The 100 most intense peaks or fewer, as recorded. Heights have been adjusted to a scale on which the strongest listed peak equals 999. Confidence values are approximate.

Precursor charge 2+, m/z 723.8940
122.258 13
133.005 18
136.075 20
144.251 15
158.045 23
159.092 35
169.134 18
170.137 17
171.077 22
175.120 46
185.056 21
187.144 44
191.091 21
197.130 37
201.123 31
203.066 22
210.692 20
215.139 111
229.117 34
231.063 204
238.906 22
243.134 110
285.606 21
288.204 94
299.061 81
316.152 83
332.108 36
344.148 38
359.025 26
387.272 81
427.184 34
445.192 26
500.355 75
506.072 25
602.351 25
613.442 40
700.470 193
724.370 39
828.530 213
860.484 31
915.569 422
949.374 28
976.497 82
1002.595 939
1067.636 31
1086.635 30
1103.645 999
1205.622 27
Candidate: N(deam)DITSSQSLLVIR [0.98]
Modifications: deamidation on N1
Order taken from the database: N1-D2
Identified fragments: 175.120 -> y1; 187.144 -> IT-CO internal; 197.130 -> IT-H2O internal; 201.123 -> SL internal; 203.066 -> a2; 215.139 -> IT internal; 229.117 -> DI internal; 231.063 -> b2; 288.204 -> y2; 316.152 -> a3; 344.148 -> b3; 387.272 -> y3; 427.184 -> b4-H2O; 445.192 -> b4; 500.355 -> y4; 613.442 -> y5; 700.470 -> y6; 828.530 -> y7; 915.569 -> y8; 1002.595 -> y9; 1103.645 -> y10

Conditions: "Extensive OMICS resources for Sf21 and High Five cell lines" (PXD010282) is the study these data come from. Species in the dataset: Spodoptera frugiperda and Trichoplusia ni. Sample conditions: strain: High Five; material: cells; extract: tryptic peptides, high pH reversed-phase prefractionated; method: MaxQuant Andromeda peak list, HCD FTMS. Cleaved with trypsin. Fragments with a clear isotope pattern were recalculated as singly charged ions.